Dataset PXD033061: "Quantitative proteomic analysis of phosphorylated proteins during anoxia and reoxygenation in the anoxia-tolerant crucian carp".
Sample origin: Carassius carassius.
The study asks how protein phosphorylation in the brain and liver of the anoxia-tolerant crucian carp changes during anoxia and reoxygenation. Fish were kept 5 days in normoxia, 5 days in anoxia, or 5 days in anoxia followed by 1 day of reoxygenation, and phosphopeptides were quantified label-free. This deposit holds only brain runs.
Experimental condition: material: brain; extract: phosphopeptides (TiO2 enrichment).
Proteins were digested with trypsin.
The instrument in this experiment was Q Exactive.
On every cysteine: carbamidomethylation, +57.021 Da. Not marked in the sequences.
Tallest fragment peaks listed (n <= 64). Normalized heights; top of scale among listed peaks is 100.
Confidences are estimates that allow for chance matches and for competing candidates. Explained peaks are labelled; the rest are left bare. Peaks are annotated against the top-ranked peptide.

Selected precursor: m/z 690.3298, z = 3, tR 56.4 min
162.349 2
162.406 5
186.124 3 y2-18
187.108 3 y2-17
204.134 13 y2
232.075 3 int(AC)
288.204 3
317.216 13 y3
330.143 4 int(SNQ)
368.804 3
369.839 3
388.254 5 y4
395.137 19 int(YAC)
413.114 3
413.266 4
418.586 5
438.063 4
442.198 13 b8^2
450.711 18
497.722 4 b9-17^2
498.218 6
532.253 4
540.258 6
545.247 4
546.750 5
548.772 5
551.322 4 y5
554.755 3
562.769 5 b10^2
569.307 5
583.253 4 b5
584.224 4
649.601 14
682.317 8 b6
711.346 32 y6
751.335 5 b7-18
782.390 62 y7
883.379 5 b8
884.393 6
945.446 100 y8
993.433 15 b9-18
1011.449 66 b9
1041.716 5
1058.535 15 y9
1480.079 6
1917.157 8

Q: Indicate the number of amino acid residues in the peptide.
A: Length: 18 residues.

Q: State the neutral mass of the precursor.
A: From (m/z − 1.00728) × 3 we get 2067.968 Da.

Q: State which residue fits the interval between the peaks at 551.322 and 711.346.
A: The spacing of 160.024 matches cysteine (C) with carbamidomethylation, whose residue mass is 160.031.

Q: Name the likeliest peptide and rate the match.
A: KDHSDVSNQLYACYAIGK
Conf.: high

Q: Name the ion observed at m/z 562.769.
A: Identity of m/z 562.769: b10^2 - the first 10 residues (KDHSDVSNQL), charge 2+.